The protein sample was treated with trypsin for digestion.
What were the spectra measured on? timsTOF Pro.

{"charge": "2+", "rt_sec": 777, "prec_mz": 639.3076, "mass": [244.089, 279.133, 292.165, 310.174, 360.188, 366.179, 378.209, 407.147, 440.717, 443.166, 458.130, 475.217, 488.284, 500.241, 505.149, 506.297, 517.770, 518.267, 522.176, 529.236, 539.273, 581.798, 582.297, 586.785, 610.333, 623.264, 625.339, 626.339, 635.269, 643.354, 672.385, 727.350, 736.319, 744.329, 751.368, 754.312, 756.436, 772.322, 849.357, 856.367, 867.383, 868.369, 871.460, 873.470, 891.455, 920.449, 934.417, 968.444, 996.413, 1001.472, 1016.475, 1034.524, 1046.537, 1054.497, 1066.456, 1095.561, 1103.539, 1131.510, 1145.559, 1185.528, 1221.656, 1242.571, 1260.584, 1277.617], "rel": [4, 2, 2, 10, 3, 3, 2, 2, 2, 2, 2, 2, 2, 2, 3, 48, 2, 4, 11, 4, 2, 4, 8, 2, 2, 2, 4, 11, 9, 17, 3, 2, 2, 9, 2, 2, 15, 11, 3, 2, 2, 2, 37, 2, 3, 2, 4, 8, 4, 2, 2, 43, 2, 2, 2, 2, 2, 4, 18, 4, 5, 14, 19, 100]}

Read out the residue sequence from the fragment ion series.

The 2+ precursor at m/z 639.3076 corresponds to a neutral mass of 1276.601 Da.

We read the y series from the C-terminus, starting from water plus a proton (19.018):
y2 310.174: +291.156 = perhaps K + Y (order unknown)
y4 506.297: +196.123 = perhaps P + V (order unknown)
y5 643.354: +137.057 = H
y6 756.436: +113.082 = L/I
y7 871.460: +115.024 = D
y8 1034.524: +163.064 = Y
From the end of the y ladder to the whole peptide (MH+): 243.08 = perhaps D + Q, or E + N, or G + W (order unknown)

b series | from N-terminus | start H+ (1.007):
b2 244.089: +243.082 = perhaps D + Q, or E + N, or G + W (order unknown)
b4 522.176: +278.087 = perhaps D + Y, or M + M(+15.99) (order unknown)
b5 635.269: +113.093 = L/I
b6 772.322: +137.053 = H
b8 968.444: +196.122 = perhaps P + V (order unknown)
b9 1131.510: +163.066 = Y
From the end of the b ladder to the whole peptide (MH+, less water): 128.09 = K

These steps get as far as <gap 243.082>YDLH<gap 196.122>YK, leaving the gaps open. Each L may be isoleucine.

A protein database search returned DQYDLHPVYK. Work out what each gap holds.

The gap of 243.082 is DQ, calculated 243.086.
The gap of 196.122 is PV, calculated 196.121.
Total: 1276.609 Da calculated, 1276.601 Da from the precursor.

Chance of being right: 99%
Peak annotations:
- precursor, 1277.617
- y4, 506.297
- y8, 1034.524
- y7, 871.460
- y9-NH3, 1145.559
- y5, 643.354
- y6, 756.436
- b6, 772.322
- b4, 522.176
- y5-NH3, 626.339
- y2, 310.174
- b5, 635.269
- a6, 744.329
- b8, 968.444
- b2, 244.089
- int(YDLH), 529.236
- y9^2, 581.798
- b9, 1131.510
- b4-NH3, 505.149
- int(PVY), 360.188
- y2-H2O, 292.165
- y8^2, 517.770
- y4-H2O, 488.284
- b6-H2O, 754.312